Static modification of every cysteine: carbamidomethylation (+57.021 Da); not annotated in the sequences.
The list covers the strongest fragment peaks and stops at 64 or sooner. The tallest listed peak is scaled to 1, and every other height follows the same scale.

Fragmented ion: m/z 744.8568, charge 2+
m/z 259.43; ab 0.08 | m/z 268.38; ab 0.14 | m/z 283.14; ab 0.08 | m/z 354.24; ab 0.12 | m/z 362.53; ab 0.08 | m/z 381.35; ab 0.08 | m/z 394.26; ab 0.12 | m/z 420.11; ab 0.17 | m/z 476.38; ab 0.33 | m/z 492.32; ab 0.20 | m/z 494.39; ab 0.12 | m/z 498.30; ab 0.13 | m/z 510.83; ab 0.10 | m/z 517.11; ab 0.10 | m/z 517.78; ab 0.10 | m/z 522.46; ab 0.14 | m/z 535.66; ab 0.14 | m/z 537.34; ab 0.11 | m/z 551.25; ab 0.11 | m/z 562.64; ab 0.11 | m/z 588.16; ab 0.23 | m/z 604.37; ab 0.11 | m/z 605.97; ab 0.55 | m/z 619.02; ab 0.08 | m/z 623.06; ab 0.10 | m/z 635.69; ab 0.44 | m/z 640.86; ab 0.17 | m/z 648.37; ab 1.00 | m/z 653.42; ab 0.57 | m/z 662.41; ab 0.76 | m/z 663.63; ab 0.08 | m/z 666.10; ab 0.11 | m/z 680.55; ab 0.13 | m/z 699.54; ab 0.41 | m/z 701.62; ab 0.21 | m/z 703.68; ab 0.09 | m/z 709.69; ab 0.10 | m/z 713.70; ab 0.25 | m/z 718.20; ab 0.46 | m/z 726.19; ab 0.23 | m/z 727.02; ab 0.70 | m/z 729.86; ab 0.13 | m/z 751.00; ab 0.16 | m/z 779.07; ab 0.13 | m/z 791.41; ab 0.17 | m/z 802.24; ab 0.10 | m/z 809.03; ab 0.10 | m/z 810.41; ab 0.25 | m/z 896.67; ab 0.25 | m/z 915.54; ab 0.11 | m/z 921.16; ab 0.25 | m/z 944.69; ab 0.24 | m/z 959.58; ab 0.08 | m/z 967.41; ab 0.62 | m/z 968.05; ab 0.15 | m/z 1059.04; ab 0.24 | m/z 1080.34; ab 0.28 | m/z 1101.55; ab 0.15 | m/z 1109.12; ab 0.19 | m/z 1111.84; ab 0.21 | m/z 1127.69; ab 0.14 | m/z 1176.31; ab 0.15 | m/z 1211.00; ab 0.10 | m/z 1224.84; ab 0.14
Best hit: GFGFITGEDGKDVF (0.98)
Mods: none; Bond coverage: 4 of 13; Residues the ladder does not order: G1-F4, G7-V13
Peaks accounted for:
623.06 → b6
662.41 → b13++
809.03 → y7 or b8
967.41 → y9
1080.34 → y10

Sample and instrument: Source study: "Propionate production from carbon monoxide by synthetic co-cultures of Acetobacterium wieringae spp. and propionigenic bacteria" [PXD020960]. The study's record names Acetobacterium wieringae and Anaerotignum neopropionicum DSM 3847. Recorded for this sample: strain: Acetobacterium wieringae strain JM + Anaerotignum neopropionicum DSM 3847; material: cell pellet; treatment: carbon monoxide with 20 mM acetate; medium: basal medium with 1 mM formate, 0.1 g/L yeast extract, 20 mM acetate, CO/N2/CO2 (50:30:20) headspace; time: day 15; extract: SDS lysate, in-gel trypsin digest; fraction: gel slice 4. Digested with trypsin. The fragmentation method was CID, and the measurements were made on LTQ Orbitrap. Fragment tolerance: 0.5 m/z.